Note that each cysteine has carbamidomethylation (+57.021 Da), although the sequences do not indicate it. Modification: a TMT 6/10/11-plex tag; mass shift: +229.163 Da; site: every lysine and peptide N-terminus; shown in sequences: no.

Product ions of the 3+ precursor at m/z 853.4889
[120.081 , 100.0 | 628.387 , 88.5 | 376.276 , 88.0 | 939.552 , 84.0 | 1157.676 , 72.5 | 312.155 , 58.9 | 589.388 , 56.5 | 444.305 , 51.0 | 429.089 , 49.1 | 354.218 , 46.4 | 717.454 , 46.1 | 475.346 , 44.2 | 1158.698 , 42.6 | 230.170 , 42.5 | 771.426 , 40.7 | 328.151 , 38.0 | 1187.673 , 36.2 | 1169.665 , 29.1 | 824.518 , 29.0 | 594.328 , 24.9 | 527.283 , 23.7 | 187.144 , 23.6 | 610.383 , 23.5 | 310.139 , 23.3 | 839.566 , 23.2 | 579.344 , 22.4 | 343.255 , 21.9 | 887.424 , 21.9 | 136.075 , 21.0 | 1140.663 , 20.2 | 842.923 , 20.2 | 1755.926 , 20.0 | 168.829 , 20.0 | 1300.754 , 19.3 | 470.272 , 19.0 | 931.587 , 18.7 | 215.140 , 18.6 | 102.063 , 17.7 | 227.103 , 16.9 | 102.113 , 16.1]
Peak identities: 376.276: y1 +K, 475.346: y2 +V, 589.388: y3 +N, 717.454: y4 +Q, 931.587: y6 +TL, 1157.676: y8 +PE, 579.344: y8++, 343.255: b1 +L, 444.305: b2 +T, 628.387: b4 +PS, 824.518: b6 +PV, 939.552: b7 +D, 1187.673: b9 +FT, 1300.754: b10 +I, 1140.663: y8-NH3, 610.383: b4-H2O, 1169.665: b9-H2O, 187.144: TI-CO internal, 215.140: TI internal, 227.103: PE internal, 310.139: TPE-H2O internal, 312.155: PVD internal, 328.151: TPE internal, 120.081: F immonium, 230.170: intact tag
First choice: LTPSPVDFTITPETLQNVK
Confidence: confident, 99%
Modified residues: only the fixed ones
Chemical formula: C111[13C]8H194N24[15N]2O35
Precursor mass error: +1.6 ppm
Precursor neutral mass: 2557.445 Da
Residues the ladder does not order: P3-S4, P5-V6, F8-T9, P12-E13, T14-L15

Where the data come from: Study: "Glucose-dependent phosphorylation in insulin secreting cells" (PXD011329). Species: Rattus norvegicus. The peptides come from proteins digested with trypsin. The instrument in this experiment was LTQ Orbitrap Elite.